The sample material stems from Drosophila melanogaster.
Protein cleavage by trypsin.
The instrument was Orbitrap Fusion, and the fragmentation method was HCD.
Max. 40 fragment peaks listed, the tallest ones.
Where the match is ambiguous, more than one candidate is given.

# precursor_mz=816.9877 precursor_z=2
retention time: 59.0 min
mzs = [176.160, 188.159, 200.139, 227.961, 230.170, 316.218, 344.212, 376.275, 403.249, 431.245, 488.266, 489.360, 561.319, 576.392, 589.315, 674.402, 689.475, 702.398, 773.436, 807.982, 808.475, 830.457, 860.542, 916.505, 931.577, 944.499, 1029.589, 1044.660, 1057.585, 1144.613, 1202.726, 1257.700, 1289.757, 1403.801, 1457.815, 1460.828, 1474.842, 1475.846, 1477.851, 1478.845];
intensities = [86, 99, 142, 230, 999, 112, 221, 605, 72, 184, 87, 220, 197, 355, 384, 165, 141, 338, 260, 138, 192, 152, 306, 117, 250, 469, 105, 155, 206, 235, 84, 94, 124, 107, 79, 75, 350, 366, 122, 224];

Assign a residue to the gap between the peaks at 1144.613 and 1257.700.
Subtraction gives 113.087, which matches the residue mass of leucine or isoleucine (L/I) (113.084).

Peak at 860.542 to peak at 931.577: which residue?
The spacing comes out at 71.035. That corresponds to alanine (A), residue mass 71.037.

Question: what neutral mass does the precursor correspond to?
1631.961 Da, found by subtracting 1.00728 from the m/z and multiplying the difference by 2.

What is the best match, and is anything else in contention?
[+229.1629]-NSGTLAGNISIK[+229.1629]
Estimated probability: 99%
Other contenders: none found

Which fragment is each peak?
376.275 (y1), 489.360 (y2), 576.392 (y3), 689.475 (y4), 860.542 (y6), 931.577 (y7), 1044.660 (y8), 1202.726 (y10), 1289.757 (y11), 344.212 (b1), 431.245 (b2), 488.266 (b3), 589.315 (b4), 702.398 (b5), 773.436 (b6), 830.457 (b7), 944.499 (b8), 1057.585 (b9), 1144.613 (b10), 1257.700 (b11), 316.218 (a1), 403.249 (a2), 561.319 (a4), 674.402 (a5), 916.505 (a8), 1029.589 (a9), 807.982 (precursor-H2O 2+), 808.475 (precursor-NH3 2+), 230.170 (whole tag)